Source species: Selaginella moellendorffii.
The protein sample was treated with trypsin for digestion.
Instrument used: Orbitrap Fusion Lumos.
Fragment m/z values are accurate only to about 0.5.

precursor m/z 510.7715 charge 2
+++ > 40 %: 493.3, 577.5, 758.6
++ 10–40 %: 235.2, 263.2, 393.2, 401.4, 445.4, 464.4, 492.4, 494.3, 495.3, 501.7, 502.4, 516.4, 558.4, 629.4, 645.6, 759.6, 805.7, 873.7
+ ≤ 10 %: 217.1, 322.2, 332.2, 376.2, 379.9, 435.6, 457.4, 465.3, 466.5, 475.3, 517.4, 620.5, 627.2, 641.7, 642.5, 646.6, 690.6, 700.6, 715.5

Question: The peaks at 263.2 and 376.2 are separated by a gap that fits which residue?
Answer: Observed 113.0, residue mass 113.1, matched to leucine or isoleucine (L/I).

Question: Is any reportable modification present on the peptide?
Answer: None.

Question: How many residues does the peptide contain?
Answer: 8 residues in total.

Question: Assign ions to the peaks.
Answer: y3 +LLR (401.4) | y4 +D (516.4) | y5 +E (645.6) | y6 +L (758.6) | y6^2 (379.9) | y7 +D (873.7) | b2 +FD (263.2) | b3 +L (376.2) | b5 +ED (620.5) | b6-H2O (715.5) | a2 (235.2) | p-H2O^2 (501.7) | y5 isotope (646.6) | y6 isotope (759.6)

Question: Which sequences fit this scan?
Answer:
1. FDLEDLLR, confident, 99%